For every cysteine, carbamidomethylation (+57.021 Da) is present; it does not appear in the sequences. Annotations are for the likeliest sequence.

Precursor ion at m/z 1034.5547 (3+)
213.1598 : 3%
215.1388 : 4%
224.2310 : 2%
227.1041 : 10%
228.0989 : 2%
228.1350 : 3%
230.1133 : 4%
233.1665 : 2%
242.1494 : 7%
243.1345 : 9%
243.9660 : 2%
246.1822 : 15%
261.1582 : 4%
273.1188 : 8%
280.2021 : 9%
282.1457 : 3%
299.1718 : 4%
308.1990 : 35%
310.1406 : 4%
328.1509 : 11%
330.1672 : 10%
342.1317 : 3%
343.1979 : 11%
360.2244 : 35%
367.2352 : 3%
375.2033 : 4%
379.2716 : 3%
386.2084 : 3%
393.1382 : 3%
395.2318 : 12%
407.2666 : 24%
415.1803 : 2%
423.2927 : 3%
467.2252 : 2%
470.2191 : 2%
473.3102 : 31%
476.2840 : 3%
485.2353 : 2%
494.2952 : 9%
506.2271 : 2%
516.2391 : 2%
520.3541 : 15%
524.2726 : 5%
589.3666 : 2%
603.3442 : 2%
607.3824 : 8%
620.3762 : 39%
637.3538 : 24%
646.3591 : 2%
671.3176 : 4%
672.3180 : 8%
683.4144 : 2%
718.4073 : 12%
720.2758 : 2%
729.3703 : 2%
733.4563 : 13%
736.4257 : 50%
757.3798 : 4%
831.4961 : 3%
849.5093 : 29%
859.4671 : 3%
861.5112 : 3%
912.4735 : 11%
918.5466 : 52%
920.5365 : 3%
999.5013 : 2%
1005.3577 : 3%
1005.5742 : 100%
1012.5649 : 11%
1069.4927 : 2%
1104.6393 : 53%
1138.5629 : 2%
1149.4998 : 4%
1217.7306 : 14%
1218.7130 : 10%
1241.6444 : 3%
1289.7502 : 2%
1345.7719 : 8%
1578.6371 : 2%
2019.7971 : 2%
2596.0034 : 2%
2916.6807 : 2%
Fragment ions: 246.1822 = y2, 360.2244 = y3, 473.3102 = y4, 620.3762 = y5, 733.4563 = y6, 367.2352 = y6^2+, 861.5112 = y7, 918.5466 = y8, 1005.5742 = y9, 1104.6393 = y10, 1217.7306 = y11, 1345.7719 = y13, 243.1345 = b2, 330.1672 = b3, 524.2726 = b5, 637.3538 = b6, 736.4257 = b7, 849.5093 = b8, 1012.5649 = b9, 1241.6444 = b11, 343.1979 = y3-NH3, 603.3442 = y5-NH3, 718.4073 = b7-H2O, 831.4961 = b8-H2O, 215.1388 = a2, 213.1598 = int IV, 227.1041 = int PE, 228.1350 = int LN, 230.1133 = int TGA, 233.1665 = int IF-CO, 242.1494 = int QI, 261.1582 = int IF, 273.1188 = int SGQ, 282.1457 = int SPP, 299.1718 = int GQI, 308.1990 = int PPI, 310.1406 = int PET-H2O, 328.1509 = int PET, 342.1317 = int DPE, 375.2033 = int FLN, 393.1382 = int YND, 395.2318 = int SPPI, 407.2666 = int PPIV, 415.1803 = int PETS, 506.2271 = int LYND, 520.3541 = int PPIVL, 683.4144 = int PPIVLY
Putative IDs: {"LESPPIVLYNDPETSTGALVSGQIFLNVK": 0.99}
Theoretical neutral mass: 3100.6332 Da; Error: +2.9 ppm; Share of listed intensity explained: 85%; Precursor neutral mass: 3100.642 Da; Order not fixed by the main ion series: L1-E2, N10-D11, P12-T16, G17-A18, V28-K29

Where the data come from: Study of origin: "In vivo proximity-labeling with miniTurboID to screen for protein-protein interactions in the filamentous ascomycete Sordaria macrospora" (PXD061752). organism=Sordaria macrospora. The sample: material: mycelium, biotin affinity-enriched proteins; medium: Biomalt maize medium. The digesting enzyme was trypsin. Data acquired on Q Exactive HF. Multiply charged fragments may be listed at their singly charged m/z, since the data were charge-deconvoluted.